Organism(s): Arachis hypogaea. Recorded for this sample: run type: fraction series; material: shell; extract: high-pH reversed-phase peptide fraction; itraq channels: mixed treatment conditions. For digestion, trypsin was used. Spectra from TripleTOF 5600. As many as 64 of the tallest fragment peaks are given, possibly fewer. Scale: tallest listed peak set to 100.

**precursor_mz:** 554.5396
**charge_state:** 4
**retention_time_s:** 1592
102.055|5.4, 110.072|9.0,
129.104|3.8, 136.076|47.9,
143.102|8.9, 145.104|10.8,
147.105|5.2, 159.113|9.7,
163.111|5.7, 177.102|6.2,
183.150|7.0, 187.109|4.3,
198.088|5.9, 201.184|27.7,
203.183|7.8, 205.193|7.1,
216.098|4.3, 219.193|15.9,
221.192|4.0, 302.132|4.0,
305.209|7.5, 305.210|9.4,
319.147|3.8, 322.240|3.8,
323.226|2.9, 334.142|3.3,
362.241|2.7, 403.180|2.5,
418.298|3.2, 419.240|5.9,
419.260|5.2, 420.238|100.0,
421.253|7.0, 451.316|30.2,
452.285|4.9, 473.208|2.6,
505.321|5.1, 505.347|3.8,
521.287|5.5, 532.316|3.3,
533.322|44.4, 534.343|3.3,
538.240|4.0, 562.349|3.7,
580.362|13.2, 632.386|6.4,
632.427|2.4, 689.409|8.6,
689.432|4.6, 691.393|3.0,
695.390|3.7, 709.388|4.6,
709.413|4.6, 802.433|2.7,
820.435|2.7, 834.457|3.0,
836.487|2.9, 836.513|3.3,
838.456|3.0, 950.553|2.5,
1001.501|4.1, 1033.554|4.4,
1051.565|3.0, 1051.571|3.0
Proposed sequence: (+304.21)-DIVGFNTYYEEEK(+304.21)
Reliability: very strong, 99%
Error: -0.6 ppm
Protein: Uncharacterized protein (Ahy_A04g017068, A0A445D9V5)
Residues whose order the peaks leave open: N6-T7
Fragment annotation:
- imm E, 102.055
- imm Y, 136.076
- int(NT-H2O), 198.088
- int(NT), 216.098
- whole tag, 305.210
- b1, 420.238
- y1, 451.316
- a2, 505.321
- b2, 533.322
- y2-H2O, 562.349
- y2, 580.362
- b3, 632.386
- b4, 689.409
- y3-H2O, 691.393
- y3, 709.413
- y4-H2O, 820.435
- b5, 836.487
- y4, 838.456
- y5, 1001.501
- b7-H2O, 1033.554
- b7, 1051.571